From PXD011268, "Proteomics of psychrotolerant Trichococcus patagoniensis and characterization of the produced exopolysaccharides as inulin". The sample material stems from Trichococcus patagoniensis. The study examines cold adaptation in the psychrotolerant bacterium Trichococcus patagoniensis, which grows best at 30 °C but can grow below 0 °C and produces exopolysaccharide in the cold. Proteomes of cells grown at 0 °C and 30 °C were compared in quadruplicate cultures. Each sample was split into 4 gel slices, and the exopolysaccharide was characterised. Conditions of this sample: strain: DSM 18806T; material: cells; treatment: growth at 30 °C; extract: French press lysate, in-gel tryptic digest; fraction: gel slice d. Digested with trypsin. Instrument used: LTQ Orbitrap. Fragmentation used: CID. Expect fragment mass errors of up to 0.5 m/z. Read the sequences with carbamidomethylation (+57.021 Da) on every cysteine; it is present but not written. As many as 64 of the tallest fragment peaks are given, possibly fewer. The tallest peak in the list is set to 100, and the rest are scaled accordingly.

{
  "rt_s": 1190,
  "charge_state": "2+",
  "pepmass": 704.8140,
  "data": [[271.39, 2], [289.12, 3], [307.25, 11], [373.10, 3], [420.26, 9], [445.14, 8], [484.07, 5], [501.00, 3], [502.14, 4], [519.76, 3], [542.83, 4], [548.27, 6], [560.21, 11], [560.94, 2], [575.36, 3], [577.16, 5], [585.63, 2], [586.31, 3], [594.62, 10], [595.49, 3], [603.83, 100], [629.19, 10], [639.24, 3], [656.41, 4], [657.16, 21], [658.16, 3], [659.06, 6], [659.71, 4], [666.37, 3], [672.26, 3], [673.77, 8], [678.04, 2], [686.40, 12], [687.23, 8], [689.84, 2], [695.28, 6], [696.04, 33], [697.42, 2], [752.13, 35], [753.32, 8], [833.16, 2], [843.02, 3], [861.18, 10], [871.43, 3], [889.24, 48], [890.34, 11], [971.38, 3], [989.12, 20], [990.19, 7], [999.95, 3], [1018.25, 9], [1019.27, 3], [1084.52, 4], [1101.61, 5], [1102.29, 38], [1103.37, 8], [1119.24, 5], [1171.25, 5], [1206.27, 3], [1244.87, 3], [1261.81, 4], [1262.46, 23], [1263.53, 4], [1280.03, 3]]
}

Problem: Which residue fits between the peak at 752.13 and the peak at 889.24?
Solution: gap=137.11; residue=histidine (H); residue mass=137.06

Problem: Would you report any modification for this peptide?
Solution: No, none to report.

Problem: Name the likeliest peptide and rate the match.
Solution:
- SDSTEHGFQLCK	0.99

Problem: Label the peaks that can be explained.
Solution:
m/z 307.25: y2
m/z 420.26: y3
m/z 548.27: y4
m/z 695.28: y5
m/z 752.13: y6
m/z 889.24: y7
m/z 445.14: y7++
m/z 1018.25: y8
m/z 1119.24: y9
m/z 560.21: y9++
m/z 1206.27: y10
m/z 603.83: y10++
m/z 657.16: b6
m/z 861.18: b8
m/z 989.12: b9
m/z 1102.29: b10
m/z 1262.46: b11
m/z 594.62: y10-H2O++
m/z 373.10: b4-H2O
m/z 502.14: b5-H2O
m/z 639.24: b6-H2O
m/z 971.38: b9-H2O
m/z 629.19: a6
m/z 833.16: a8
m/z 696.04: p-H2O++
m/z 658.16: b6 iso1
m/z 753.32: y6 iso1
m/z 890.34: y7 iso1
m/z 990.19: b9 iso1
m/z 1019.27: y8 iso1
m/z 1103.37: b10 iso1
m/z 1263.53: b11 iso1